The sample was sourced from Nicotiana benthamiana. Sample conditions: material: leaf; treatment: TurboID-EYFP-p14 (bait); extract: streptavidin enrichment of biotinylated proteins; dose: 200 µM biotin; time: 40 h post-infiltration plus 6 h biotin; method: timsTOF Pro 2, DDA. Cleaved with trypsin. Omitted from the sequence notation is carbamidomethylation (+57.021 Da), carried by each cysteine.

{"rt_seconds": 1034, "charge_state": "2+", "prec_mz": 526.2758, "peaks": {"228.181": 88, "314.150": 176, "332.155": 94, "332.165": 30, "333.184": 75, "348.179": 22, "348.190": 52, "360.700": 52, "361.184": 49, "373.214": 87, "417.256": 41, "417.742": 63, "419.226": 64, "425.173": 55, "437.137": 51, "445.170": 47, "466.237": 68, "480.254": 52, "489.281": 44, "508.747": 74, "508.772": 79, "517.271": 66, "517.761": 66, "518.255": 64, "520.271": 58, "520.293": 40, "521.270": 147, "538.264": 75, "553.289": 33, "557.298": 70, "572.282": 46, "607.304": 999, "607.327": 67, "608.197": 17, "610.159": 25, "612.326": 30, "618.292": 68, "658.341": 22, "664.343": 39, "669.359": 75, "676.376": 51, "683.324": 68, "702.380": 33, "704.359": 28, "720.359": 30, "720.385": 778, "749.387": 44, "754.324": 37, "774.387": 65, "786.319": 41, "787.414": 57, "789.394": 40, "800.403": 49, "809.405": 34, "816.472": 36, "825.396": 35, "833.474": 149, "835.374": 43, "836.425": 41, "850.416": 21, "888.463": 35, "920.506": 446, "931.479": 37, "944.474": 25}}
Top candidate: MSILSTAGSGK
Confidence in the match: 0.99
PTMs: none | Theoretical neutral mass: 1050.5379 Da | Precursor mass error: -0.9 ppm | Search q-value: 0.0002 | Measured neutral mass: 1050.537 Da | Order not fixed by the main ion series: G8-K11
Identified fragments: 314.15 is b3-18, 332.17 is b3, 348.19 is y4, 360.70 is y8^2, 419.23 is y5, 517.27 is p-18^2, 517.76 is p-17^2, 520.27 is y6, 607.30 is y7, 702.38 is y8-18, 704.36 is b7, 720.39 is y8, 833.47 is y9, 920.51 is y10